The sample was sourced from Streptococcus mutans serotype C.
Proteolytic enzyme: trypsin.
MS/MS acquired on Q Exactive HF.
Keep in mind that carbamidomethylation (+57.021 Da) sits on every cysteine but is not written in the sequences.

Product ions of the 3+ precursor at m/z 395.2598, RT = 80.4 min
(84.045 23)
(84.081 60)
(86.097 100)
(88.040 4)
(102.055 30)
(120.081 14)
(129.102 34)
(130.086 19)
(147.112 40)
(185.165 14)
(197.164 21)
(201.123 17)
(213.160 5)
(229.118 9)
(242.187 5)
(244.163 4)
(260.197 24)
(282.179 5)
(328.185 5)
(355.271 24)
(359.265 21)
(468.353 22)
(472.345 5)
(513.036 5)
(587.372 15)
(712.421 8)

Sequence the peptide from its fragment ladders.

Given a precursor m/z of 395.2598 and a charge of 3+, the neutral mass equals 1182.758 Da.

y series | from C-terminus | start H2O + H+ (19.018):
y1 147.112: +128.094 = K
y2 260.197: +113.085 = L/I
y3 359.265: +99.068 = V
y4 472.345: +113.080 = L/I
y5 587.372: +115.027 = D
Subtracting the last y ion from MH+: 596.39 = an unresolved gap

b ladder, read from the N-terminal end, beginning with a proton (1.007):
b2 242.187: +241.180 = a gap, perhaps K + L/I
b3 355.271: +113.084 = L/I
b4 468.353: +113.082 = L/I
b6 712.421: +244.068 = a gap, perhaps D + E

Given the precursor mass, the b ion at 468.353 and the y ion at 587.372 break bonds that are 129.05 apart: E

Reading, N- to C-terminus: (241.180 Da)LLEDLVLK (unresolved stretches are given as masses). L stands for leucine or isoleucine, which have the same mass.

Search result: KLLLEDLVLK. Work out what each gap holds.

KL weighs 241.179, for the gap of 241.180.
The peptide's calculated mass is 1182.759 Da.

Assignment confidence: firm
Matched peaks: y1 147.11, y2 260.20, y3 359.27, y4 472.35, y5 587.37, b2 242.19, b3 355.27, b4 468.35, b6 712.42, y1-H2O 129.10, y1-NH3 130.09, int(LV-CO) 185.17, int(DL-CO) 201.12, int(LV) 213.16, int(DL) 229.12, int(DLV) 328.19, Imm-E-H2O 84.05, Imm-K-NH3 84.08, Imm-L/I 86.10, Imm-D 88.04, Imm-E 102.06